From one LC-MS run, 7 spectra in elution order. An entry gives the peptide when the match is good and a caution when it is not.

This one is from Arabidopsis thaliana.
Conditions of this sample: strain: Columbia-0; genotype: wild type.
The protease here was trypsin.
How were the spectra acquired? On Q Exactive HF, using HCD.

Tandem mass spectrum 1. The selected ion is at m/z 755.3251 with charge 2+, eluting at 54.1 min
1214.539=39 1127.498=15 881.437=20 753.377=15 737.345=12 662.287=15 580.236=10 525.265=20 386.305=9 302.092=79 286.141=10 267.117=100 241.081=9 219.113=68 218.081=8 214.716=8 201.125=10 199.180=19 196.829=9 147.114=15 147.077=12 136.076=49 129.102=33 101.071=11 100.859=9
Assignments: imm(Q) at 101.071, y1-H2O+ at 129.102, imm(Y) at 136.076, y1+ at 147.114, a2+ at 267.117, y4+ at 525.265, y6+ at 753.377, y8+ at 881.437, y10+ at 1127.498, y11+ at 1214.539
Interpretation: YMSDMGAEVSYQK selected as M+1
Conf.: almost certain

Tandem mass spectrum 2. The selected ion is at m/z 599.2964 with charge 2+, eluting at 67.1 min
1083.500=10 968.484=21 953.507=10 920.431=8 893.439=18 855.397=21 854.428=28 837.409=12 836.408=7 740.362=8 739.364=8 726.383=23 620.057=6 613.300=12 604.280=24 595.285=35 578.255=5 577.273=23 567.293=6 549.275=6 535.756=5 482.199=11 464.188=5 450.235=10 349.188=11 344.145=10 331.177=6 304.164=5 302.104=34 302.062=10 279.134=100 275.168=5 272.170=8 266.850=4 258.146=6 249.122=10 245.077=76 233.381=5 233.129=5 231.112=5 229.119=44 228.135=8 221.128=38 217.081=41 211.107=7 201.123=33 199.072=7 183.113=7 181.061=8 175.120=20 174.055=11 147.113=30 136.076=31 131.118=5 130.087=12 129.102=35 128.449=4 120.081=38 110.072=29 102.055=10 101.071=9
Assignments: imm(Q) at 101.071, imm(E) at 102.055, y1-H2O+ at 129.102, y1-NH3+ at 130.087, imm(Y) at 136.076, y1+ at 147.113, a2+ at 217.081, b2+ at 245.077, y2-H2O+ at 331.177, b3+ at 344.145, y2+ at 349.188, y3+ at 450.235, y4-H2O+ at 595.285, y4+ at 613.300, y5+ at 726.383, y6-NH3+ at 837.409, y7+ at 953.507
Interpretation: DEVQIYTW[Oxidation]K
Conf.: highly likely

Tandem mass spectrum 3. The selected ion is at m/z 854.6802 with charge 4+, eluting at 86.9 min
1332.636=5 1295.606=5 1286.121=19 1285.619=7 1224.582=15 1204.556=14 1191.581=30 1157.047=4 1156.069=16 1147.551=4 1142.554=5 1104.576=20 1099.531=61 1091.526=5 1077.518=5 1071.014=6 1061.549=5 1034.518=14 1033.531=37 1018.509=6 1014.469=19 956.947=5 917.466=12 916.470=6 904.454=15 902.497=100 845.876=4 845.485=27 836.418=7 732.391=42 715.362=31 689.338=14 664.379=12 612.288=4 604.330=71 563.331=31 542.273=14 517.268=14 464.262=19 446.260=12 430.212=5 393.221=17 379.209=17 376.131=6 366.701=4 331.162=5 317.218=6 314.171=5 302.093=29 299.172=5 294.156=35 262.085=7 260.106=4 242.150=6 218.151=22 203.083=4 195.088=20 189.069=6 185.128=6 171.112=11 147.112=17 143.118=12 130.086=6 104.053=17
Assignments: imm(M) at 104.053, y1-NH3+ at 130.086, int(VA-CO) at 143.118, y1+ at 147.112, int(VA) at 171.112, int(AL) at 185.128, int(MG) at 189.069, b2+ at 195.088, int(AM) at 203.083, y2+ at 218.151, int(IQ) at 242.150, int(AMG) at 260.106, b3+ at 294.156, int(GIQ) at 299.172, y3+ at 317.218, y7++ at 366.701, b4+ at 393.221, int(MGIQ) at 430.212, y4+ at 446.260, b5+ at 464.262, y10++ at 517.268, b6+ at 563.331, y6+ at 604.330, b13++ at 612.288, b7+ at 664.379, y7-NH3+ at 715.362, y7+ at 732.391, b9+ at 836.418, y8+ at 845.485, y9+ at 902.497, b20++ at 956.947, b21++ at 1014.469, y10+ at 1033.531, b22++ at 1071.014, b12-NH3+ at 1091.526, b23++ at 1099.531, y11+ at 1104.576, b24-NH3++ at 1147.551, b24++ at 1156.069, b25++ at 1191.581, b27++ at 1285.619, b27++ isotope at 1286.121
Interpretation: GHVVAVTGDGTNDAPALHEADIGLAMGIQGTEVAK selected as M+1
Conf.: almost certain

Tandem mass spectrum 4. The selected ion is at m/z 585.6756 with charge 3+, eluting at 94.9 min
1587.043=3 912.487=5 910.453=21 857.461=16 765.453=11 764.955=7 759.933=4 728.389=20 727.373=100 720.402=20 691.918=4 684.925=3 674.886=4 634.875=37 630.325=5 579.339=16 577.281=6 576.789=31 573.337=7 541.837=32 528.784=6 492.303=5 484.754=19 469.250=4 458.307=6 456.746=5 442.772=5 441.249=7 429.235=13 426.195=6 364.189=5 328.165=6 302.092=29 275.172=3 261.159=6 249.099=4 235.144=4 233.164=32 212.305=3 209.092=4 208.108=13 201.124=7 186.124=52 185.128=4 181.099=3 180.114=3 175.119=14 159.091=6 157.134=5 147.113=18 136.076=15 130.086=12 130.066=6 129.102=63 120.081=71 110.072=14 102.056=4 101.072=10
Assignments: a1+ at 101.072, imm(F) at 120.081, y1-H2O+ at 129.102, y1-NH3+ at 130.086, y1+ at 147.113, imm(W) at 159.091, y2-NH3+ at 201.124, b2-H2O+ at 208.108, b2-NH3+ at 209.092, y3+ at 275.172, y9++ at 442.772, b4-NH3+ at 469.250, y10++ at 492.303, y11++ at 541.837, precursor-H2O+++ at 579.339, y12++ at 634.875, b12-H2O++ at 674.886, b14-H2O++ at 759.933, y14++ at 764.955, y14++ isotope at 765.453
Interpretation: QPFLWVVRPGSVLGAK selected as M+1
Conf.: highly likely

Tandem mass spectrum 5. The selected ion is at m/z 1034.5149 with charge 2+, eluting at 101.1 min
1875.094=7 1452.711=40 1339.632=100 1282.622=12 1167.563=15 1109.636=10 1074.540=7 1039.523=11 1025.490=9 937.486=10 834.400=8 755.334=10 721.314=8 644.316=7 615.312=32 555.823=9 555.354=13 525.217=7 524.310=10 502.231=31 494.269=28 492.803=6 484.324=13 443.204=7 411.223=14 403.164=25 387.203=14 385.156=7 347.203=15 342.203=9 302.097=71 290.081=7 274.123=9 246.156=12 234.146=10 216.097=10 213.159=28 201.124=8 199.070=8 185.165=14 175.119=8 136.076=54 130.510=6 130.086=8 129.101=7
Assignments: y1+ at 175.119, a2+ at 185.165, b2+ at 213.159, y2+ at 246.156, int(C[Carbamidomethyl]L) at 274.123, int(EC[Carbamidomethyl]) at 290.081, int(GDE) at 302.097, b3+ at 342.203, y3+ at 347.203, int(EC[Carbamidomethyl]L-H2O) at 385.156, int(C[Carbamidomethyl]LI) at 387.203, int(EC[Carbamidomethyl]L) at 403.164, y4+ at 494.269, b4+ at 502.231, b5+ at 615.312, y8+ at 937.486, precursor-NH3++ at 1025.490, y10+ at 1167.563, y11+ at 1282.622, y12+ at 1339.632, y13+ at 1452.711
Interpretation: IVEC[Carbamidomethyl]LIGDETGC[Carbamidomethyl]ILFTAR selected as M+1
Conf.: almost certain

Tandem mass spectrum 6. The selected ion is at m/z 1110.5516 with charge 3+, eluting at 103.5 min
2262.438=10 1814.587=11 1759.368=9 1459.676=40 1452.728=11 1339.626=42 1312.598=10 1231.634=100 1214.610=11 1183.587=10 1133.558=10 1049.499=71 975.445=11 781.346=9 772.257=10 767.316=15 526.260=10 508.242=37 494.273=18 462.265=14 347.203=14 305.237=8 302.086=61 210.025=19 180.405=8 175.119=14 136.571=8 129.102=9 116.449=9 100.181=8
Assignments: y1+ at 175.119, y4+ at 462.265, y9-H2O++ at 526.260, y18++ at 1049.499, b11-NH3+ at 1214.610, b11+ at 1231.634, y11+ at 1312.598, y12+ at 1459.676
Interpretation: KLESVQSNITMPPTETIFENSYEDLSLSR selected as M+1
Conf.: about even

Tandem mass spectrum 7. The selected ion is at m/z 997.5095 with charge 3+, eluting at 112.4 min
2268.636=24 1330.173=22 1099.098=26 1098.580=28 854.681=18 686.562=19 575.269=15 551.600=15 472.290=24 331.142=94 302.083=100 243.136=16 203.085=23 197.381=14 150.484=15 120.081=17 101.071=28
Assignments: imm(Q) at 101.071, imm(F) at 120.081, b2+ at 203.085, b3+ at 331.142, y4+ at 472.290, y20++ at 1098.580
Interpretation: AMQIEGYPIEGLSIGGHETC[Carbamidomethyl]IIFPSLR selected as M+2
Conf.: about even